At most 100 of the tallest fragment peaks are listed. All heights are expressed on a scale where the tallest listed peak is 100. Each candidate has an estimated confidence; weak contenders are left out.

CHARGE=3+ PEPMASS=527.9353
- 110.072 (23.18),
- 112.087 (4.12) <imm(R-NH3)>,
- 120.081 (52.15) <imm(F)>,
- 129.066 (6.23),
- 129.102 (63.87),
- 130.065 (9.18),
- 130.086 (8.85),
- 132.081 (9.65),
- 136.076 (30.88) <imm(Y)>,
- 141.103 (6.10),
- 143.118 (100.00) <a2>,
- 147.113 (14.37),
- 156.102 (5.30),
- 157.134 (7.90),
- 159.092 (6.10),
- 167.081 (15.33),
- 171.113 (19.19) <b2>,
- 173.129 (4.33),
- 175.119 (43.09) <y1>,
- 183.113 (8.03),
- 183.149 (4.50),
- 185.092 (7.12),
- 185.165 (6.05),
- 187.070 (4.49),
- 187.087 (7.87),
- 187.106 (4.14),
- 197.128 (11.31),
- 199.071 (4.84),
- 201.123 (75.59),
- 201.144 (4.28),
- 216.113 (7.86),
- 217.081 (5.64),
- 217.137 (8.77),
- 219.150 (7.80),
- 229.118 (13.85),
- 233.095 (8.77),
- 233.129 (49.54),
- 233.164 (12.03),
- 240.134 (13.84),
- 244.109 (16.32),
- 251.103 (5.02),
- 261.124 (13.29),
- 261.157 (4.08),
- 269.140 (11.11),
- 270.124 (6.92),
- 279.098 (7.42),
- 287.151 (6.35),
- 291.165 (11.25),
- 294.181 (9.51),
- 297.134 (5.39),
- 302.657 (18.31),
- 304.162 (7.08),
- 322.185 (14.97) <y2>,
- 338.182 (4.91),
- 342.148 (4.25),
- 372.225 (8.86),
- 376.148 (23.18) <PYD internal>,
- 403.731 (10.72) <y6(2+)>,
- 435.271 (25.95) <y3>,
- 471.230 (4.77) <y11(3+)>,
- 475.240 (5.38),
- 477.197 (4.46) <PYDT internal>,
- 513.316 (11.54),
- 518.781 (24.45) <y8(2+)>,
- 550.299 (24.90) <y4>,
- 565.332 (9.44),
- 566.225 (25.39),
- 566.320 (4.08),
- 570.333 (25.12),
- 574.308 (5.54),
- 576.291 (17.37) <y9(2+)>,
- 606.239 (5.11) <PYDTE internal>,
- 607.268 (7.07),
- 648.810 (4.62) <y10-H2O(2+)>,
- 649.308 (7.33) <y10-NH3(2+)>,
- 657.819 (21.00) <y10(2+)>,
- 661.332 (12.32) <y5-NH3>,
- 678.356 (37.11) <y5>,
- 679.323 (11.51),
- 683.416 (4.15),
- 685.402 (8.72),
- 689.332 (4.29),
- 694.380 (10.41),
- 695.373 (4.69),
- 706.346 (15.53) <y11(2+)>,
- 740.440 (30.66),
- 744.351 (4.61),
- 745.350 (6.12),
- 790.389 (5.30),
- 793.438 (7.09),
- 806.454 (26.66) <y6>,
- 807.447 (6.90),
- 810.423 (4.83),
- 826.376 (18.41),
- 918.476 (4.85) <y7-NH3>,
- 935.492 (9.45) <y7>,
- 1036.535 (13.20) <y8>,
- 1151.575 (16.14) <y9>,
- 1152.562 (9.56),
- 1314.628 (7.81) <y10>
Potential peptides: {"GLPYDTEKQDIFR": "secure, 99%"}
Calculated mass: 1580.7835 Da; Precursor error: +0.4 ppm; Backbone bonds with an ion: 11 of 12; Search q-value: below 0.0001; Taxon: Echinococcus multilocularis; Neutral mass: 1580.784 Da
Probably co-isolated: QWGLGPVAAR, charge 2, m/z 527.79; its peaks: y5 513.316, y6 570.333, y7 683.416, y8 740.440

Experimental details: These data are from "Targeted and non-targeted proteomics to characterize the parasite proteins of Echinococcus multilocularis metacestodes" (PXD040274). Taxon: Echinococcus multilocularis. Recorded for this sample: material: metacestode vesicle tissue; method: nanoLC C18, Q Exactive, data-dependent label-free. Protease for the digest: trypsin. MS/MS fragmentation: HCD.